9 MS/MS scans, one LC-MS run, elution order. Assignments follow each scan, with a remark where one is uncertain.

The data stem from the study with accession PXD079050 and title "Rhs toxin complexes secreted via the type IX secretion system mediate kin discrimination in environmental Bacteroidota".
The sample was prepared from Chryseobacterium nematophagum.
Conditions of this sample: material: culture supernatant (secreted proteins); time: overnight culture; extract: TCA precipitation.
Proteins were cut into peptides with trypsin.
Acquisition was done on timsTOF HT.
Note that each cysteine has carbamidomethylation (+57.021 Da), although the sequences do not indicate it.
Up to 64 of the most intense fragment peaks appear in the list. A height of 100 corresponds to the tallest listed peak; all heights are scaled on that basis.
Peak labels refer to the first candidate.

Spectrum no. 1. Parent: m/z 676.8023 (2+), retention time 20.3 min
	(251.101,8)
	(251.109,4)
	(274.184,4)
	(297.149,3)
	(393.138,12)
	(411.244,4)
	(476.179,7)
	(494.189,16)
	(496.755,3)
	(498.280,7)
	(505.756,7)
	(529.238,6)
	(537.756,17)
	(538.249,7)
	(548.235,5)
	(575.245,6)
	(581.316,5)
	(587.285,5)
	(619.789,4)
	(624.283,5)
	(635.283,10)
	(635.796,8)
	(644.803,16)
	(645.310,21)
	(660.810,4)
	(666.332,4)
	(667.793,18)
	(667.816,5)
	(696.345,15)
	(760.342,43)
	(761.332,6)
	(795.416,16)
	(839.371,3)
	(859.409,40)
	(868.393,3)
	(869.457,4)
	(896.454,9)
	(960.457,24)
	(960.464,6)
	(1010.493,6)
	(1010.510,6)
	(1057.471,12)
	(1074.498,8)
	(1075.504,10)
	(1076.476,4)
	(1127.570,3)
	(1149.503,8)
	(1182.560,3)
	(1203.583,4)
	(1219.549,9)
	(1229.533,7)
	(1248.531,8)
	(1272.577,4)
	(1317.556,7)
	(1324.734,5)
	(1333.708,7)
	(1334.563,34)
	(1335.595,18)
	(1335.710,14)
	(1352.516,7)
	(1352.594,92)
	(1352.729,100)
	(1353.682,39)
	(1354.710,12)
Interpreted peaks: 251.101 is a2+; 274.184 is y2+; 393.138 is b3+; 411.244 is y3+; 476.179 is b4-H2O+; 494.189 is b4+; 498.280 is y4+; 505.756 is y9-CH4SO++; 529.238 is y9-NH3++; 537.756 is y9++; 575.245 is b5-H2O+; 581.316 is y5-CH4SO+; 644.803 is p-CH4SO++; 645.310 is y5+; 667.793 is p-H2O++; 696.345 is y6-CH4SO+; 760.342 is y6+; 795.416 is y7-CH4SO+; 859.409 is y7+; 896.454 is y8-CH4SO+; 960.457 is y8+; 1057.471 is y9-NH3+; 1074.498 is y9+; 1219.549 is y10-H2O+; 1352.594 is p+
Rank 1: DYNTVDM[Oxidation]SHVR
Match confidence: 99%
Modified residues: oxidation on M7
Error: +5.5 ppm
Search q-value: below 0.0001

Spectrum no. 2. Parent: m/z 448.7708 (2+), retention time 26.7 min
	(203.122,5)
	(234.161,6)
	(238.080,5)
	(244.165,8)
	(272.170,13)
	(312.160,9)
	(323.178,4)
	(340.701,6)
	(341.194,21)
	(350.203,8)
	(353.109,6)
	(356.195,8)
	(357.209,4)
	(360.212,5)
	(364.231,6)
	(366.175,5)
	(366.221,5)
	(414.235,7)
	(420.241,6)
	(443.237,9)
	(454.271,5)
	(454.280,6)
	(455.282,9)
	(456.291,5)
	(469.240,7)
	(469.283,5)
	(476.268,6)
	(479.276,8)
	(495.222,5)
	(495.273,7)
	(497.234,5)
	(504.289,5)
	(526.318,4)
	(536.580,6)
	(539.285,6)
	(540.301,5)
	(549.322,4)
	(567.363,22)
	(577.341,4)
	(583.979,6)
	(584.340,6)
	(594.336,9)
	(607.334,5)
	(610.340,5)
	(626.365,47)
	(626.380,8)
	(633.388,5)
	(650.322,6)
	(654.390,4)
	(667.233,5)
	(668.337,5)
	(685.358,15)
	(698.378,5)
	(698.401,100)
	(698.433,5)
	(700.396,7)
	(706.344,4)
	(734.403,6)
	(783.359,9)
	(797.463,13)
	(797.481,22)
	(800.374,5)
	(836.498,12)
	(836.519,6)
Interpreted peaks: 341.194 is y3+; 454.280 is y4+; 495.273 is int MLLH; 567.363 is y5+; 698.401 is y6+; 797.463 is y7+
Rank 1: VVMLLHGK
Match confidence: 90%
Modified residues: none
Error: -4.8 ppm
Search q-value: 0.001

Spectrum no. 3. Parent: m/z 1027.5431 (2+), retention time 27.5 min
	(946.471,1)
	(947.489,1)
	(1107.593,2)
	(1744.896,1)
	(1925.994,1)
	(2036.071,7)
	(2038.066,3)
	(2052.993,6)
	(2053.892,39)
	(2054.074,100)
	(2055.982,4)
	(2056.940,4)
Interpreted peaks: 947.489 is b8+; 1107.593 is y9+; 1744.896 is b15+; 2054.074 is p+
Rank 1: EIKDFEGKPHILEHAYK
Match confidence: 60%

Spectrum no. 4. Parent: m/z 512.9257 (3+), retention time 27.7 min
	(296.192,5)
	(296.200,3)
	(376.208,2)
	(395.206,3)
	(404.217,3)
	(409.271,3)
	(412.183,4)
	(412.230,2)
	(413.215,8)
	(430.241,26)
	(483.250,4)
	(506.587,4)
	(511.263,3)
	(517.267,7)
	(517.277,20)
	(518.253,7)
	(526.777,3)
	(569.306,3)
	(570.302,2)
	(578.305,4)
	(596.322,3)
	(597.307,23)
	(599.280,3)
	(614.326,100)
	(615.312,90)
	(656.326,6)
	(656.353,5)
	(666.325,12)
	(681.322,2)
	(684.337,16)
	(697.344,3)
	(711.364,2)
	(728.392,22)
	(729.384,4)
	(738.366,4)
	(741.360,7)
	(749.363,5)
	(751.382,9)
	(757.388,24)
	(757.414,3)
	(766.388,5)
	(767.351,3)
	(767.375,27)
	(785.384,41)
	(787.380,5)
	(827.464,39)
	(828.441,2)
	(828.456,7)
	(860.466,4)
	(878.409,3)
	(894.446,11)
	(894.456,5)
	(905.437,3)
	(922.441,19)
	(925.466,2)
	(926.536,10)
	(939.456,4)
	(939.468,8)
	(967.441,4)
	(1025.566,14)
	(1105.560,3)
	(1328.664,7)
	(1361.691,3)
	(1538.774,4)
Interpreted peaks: 412.230 is y4-H2O+; 413.215 is y4-NH3+; 430.241 is y4+; 517.277 is y5+; 526.777 is y10++; 596.322 is y6-H2O+; 597.307 is y6-NH3+; 614.326 is y6+; 656.326 is y12-NH3++; 751.382 is y7+; 922.441 is y9-NH3+; 939.468 is y9+; 1328.664 is y12+
Rank 1: [Gln->pyro-Glu]-QPEFLSTHPSPGTR
Match confidence: 99%
Modified residues: cyclisation to pyroglutamate on the N-terminus
Error: +12.0 ppm
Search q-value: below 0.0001

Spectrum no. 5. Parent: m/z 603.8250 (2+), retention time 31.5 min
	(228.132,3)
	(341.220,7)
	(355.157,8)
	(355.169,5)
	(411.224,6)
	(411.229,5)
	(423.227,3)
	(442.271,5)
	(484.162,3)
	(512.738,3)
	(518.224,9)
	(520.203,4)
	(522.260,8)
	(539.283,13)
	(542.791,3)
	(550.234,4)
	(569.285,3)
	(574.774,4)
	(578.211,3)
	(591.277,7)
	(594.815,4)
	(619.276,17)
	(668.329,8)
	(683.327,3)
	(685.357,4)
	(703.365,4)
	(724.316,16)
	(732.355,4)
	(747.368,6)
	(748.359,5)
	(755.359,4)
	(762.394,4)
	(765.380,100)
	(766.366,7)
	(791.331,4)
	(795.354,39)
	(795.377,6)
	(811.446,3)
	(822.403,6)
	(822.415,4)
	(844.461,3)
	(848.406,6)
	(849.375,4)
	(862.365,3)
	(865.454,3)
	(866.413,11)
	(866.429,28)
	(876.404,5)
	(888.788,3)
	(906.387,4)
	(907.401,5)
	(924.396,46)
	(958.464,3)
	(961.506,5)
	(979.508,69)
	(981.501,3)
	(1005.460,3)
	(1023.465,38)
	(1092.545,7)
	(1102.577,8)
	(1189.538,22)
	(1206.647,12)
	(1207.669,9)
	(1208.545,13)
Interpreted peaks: 228.132 is b2+; 341.220 is b3+; 411.224 is y3+; 442.271 is b4+; 518.224 is int PEQY; 522.260 is y4-NH3+; 539.283 is y4+; 594.815 is p-H2O++; 619.276 is int PEQYT; 668.329 is y5+; 747.368 is y6-H2O+; 748.359 is y6-NH3+; 765.380 is y6+; 848.406 is y7-H2O+; 866.429 is y7+; 961.506 is y8-H2O+; 979.508 is y8+; 1206.647 is p+
Rank 1: NILTPEQYTK
Match confidence: 99%
Modified residues: none
Error: +5.2 ppm
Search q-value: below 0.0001
Probable second peptide in the scan: ALVEAEGDFEK (2+, m/z 604.30): 423.227 is y3+; 724.316 is y6+; 795.354 is y7+; 924.396 is y8+; 1023.465 is y9+

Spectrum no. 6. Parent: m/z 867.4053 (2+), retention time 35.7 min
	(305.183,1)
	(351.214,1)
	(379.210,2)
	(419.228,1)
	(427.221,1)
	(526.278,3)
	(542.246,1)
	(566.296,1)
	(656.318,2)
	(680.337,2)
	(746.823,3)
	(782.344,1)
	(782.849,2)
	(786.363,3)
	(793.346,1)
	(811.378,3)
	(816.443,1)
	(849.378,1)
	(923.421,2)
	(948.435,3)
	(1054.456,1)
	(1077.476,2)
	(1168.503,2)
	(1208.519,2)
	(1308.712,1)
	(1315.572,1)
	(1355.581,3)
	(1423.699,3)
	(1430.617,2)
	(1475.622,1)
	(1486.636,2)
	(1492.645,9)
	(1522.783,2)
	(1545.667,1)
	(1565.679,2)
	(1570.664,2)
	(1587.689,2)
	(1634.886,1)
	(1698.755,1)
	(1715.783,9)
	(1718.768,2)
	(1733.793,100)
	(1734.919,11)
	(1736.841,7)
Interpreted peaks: 305.183 is y3+; 351.214 is a4+; 379.210 is b4+; 419.228 is y4+; 526.278 is b5+; 566.296 is y5+; 680.337 is y6+; 746.823 is y12++; 782.344 is y13++; 786.363 is b7+; 811.378 is y7+; 923.421 is b8+; 948.435 is y8+; 1054.456 is b9+; 1077.476 is y9+; 1168.503 is b10+; 1208.519 is y10+; 1315.572 is b11+; 1355.581 is y11+; 1475.622 is y12-NH3+; 1486.636 is b13+; 1492.645 is y12+; 1545.667 is y13-H2O+; 1570.664 is b14-NH3+; 1587.689 is b14+; 1733.793 is p+
Rank 1: GLAHFMEHMNFNGTK
Match confidence: 99%
Modified residues: none
Error: +8.5 ppm
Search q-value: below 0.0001

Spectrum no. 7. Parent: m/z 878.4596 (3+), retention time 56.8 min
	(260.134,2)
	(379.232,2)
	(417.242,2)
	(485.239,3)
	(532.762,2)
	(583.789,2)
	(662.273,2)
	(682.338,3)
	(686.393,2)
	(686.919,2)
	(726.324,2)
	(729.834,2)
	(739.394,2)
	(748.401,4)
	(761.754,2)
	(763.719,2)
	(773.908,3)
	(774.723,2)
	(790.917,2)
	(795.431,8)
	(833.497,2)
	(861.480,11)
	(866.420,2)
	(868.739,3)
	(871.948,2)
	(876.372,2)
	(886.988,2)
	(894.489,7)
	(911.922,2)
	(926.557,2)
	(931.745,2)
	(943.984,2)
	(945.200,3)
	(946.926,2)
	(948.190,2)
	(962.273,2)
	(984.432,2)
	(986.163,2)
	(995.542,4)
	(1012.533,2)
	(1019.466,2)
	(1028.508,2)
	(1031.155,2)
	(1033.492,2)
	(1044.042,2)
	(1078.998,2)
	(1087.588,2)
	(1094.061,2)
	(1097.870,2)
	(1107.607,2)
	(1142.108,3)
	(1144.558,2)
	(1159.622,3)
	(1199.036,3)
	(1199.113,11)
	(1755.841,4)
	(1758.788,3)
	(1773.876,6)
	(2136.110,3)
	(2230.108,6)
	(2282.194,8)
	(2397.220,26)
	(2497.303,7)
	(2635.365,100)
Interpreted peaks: 748.401 is b7+; 773.908 is y13++; 795.431 is y7+; 861.480 is b8+; 894.489 is y8+; 995.542 is y9+; 1087.588 is b10+; 1199.113 is y21++; 1755.841 is y15-NH3+; 2230.108 is b19+; 2282.194 is y20+; 2397.220 is y21+
Rank 1: HVDPVSLLPEMKEYTVYIDGISK
Match confidence: 90%
Modified residues: none
Error: +4.2 ppm
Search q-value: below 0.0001

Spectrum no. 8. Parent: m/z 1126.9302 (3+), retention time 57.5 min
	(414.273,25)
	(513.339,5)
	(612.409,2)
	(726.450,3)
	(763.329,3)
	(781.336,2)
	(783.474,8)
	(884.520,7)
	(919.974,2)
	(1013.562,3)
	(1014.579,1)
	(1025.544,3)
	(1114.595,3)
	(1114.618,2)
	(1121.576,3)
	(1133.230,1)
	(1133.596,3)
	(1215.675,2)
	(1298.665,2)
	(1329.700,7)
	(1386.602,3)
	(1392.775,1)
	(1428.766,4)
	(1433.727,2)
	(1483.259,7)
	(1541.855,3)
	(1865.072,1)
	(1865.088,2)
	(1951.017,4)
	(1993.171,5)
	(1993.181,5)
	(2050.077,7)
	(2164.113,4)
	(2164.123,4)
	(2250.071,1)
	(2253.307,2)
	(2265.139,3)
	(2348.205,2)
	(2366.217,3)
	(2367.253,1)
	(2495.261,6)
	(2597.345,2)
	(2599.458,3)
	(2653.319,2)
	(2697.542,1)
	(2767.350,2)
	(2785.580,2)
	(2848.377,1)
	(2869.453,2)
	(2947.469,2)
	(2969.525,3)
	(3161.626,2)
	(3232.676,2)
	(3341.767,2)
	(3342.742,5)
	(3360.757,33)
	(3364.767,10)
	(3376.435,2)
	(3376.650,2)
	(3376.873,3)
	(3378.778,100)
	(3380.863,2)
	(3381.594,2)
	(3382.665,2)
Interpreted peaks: 414.273 is y4+; 513.339 is y5+; 612.409 is y6+; 726.450 is y7+; 763.329 is b7-H2O+; 781.336 is b7+; 783.474 is y8+; 884.520 is y9+; 1013.562 is y10+; 1025.544 is b18++; 1114.618 is y11+; 1215.675 is y12+; 1298.665 is b23++; 1329.700 is y13+; 1386.602 is b12+; 1392.775 is y26++; 1428.766 is y14+; 1433.727 is b26++; 1483.259 is b27++; 1541.855 is y15+; 1865.072 is y18+; 1951.017 is b17+; 1993.171 is y19+; 2050.077 is b18+; 2164.113 is b19+; 2253.307 is y21+; 2265.139 is b20+; 2348.205 is b21-H2O+; 2366.217 is b21+; 2495.261 is b22+; 2653.319 is b24+; 2697.542 is y25+; 2767.350 is b25+; 2947.469 is b27-H2O+; 3161.626 is b29+; 3232.676 is b30+; 3378.778 is p+
Rank 1: TSYNESVTDEFIKPIILVNTTETGNVVPVAK
Match confidence: 99%
Modified residues: none
Error: +2.4 ppm
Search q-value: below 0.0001

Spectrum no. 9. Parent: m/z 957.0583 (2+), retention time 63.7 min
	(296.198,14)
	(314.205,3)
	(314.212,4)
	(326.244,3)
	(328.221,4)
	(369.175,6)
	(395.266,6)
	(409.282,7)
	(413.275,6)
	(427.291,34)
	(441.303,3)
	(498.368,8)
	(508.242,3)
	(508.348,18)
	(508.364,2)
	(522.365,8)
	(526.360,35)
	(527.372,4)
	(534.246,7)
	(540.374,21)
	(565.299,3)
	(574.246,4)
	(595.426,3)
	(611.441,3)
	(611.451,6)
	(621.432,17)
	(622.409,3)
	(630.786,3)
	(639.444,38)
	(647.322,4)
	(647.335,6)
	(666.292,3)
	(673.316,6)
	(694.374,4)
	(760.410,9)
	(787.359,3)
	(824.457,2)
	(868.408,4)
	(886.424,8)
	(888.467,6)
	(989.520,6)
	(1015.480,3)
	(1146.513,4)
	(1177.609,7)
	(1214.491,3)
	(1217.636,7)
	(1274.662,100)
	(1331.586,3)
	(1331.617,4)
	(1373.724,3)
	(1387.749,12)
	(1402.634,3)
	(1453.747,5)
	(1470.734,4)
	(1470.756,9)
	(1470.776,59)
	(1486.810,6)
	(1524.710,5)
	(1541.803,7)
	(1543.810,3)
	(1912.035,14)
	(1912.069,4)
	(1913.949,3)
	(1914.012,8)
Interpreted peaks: 296.198 is b3-H2O+; 314.205 is b3+; 326.244 is int LIV; 328.221 is int TLI; 409.282 is b4-H2O+; 427.291 is b4+; 498.368 is a5+; 508.348 is b5-H2O+; 526.360 is b5+; 611.451 is a6+; 621.432 is b6-H2O+; 639.444 is b6+; 694.374 is y12++; 1177.609 is y10+; 1274.662 is y11+; 1387.749 is y12+; 1486.810 is y13+
Rank 1: VTLIVLPPIYSNVLEDK
Match confidence: 90%
Modified residues: none
Error: +5.2 ppm
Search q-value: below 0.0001